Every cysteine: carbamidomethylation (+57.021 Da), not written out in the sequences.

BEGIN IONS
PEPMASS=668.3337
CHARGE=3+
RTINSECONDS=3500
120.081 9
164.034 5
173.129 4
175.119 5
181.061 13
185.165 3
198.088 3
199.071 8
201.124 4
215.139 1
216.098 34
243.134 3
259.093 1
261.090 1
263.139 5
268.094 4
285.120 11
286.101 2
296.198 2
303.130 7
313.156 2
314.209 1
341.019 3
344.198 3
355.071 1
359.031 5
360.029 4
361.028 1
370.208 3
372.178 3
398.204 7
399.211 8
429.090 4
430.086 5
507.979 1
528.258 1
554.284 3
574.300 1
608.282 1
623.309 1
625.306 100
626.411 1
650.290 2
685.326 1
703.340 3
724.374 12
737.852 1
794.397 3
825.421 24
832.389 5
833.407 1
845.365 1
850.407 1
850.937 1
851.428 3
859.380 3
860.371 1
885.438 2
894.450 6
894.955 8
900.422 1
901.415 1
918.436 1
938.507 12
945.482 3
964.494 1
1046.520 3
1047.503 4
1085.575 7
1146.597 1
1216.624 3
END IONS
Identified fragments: y1 (175.12); y3 (399.21); y4 (528.26); y5 (625.31); y5^2+ (313.16); y6 (724.37); y7 (825.42); y8 (938.51); y9 (1085.58); y10 (1216.62); y12^2+ (737.85); y13^2+ (794.40); y14^2+ (850.94); y15^2+ (894.45); b2 (216.10); b3 (303.13); y5-NH3 (608.28); b2-H2O (198.09); b2-NH3 (199.07); b3-H2O (285.12); b3-NH3 (286.10); b4-H2O (398.20); b8-H2O (900.42); int. SL-CO (173.13); int. SL (201.12); int. LT (215.14); int. LE (243.13); int. EE (259.09); int. EM (261.09); int. SLL-H2O (296.20); int. SLL (314.21); int. LEE (372.18); imm. F (120.08); y15^2+ isotope (894.96)
Shortlist:
1. SQSLLEEMFLTVPESHR	99%
Modified residues: none
Elemental formula: C87H139N23O29S
Calculated mass: 2001.9830 Da
Mass error: -1.8 ppm
Bond coverage: 13 of 16
From protein: Cerebellar degeneration-related protein 2 (CDR2, Q01850)
Protein positions: 287-303
Organism: Homo sapiens
Stretches of unproven order: S1-Q2, S15-H16

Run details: organism=Homo sapiens. Acquired with HCD fragmentation.